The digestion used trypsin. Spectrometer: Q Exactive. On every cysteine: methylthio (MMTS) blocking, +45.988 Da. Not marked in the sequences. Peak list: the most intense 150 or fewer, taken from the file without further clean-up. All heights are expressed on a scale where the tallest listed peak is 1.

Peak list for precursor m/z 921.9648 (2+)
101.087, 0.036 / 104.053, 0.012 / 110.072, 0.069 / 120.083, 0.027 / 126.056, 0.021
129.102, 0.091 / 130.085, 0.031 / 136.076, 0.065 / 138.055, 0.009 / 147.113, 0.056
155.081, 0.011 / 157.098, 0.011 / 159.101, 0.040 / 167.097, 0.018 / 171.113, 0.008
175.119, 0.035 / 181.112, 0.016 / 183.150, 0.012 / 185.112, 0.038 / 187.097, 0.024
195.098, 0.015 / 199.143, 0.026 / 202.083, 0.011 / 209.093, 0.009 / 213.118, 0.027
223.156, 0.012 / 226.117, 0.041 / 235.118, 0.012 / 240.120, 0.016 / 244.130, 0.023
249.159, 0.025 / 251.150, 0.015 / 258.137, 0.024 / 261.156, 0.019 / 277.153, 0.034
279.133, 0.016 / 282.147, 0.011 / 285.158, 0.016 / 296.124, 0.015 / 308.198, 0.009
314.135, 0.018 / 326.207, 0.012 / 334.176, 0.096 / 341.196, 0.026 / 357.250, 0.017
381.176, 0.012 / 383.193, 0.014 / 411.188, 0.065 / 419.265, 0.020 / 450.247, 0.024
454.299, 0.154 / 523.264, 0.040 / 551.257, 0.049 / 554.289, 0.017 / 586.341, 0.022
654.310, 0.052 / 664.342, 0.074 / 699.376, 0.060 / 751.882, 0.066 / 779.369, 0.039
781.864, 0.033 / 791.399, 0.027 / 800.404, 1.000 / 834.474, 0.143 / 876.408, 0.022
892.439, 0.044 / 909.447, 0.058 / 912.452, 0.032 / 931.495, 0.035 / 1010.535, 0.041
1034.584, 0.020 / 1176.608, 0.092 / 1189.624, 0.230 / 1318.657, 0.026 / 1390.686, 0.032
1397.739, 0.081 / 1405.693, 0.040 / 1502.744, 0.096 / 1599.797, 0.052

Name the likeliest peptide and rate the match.
KDPPSEPSLLEAEFQR
Probability: 99%

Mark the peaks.
175.119 y1, 450.247 y3, 779.369 y6, 892.439 y7, 1189.624 y10, 1318.657 y11, 1405.693 y12, 1502.744 y13, 751.882 y13++, 1599.797 y14, 800.404 y14++, 244.130 b2, 654.310 b6, 791.399 y14-H2O++, 226.117 b2-H2O, 411.188 b8-NH3++, 282.147 internal PPS, 296.124 internal PSE-H2O, 314.135 internal PSE, 120.083 F immonium

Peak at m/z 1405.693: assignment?
The signal at m/z 1405.693 is annotated y12: the last 12 residues (SEPSLLEAEFQR), charge 1+.

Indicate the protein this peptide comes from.
Receptor-type tyrosine-protein phosphatase C (PTPRC, A0A8V0YFC8), residues 868 to 883.

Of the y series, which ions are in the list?
y1, y3, y6, y7, y10, y11, y12, y13 and y14.

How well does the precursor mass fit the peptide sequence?
That is an error of -0.5 ppm, since the calculated m/z is 921.9652.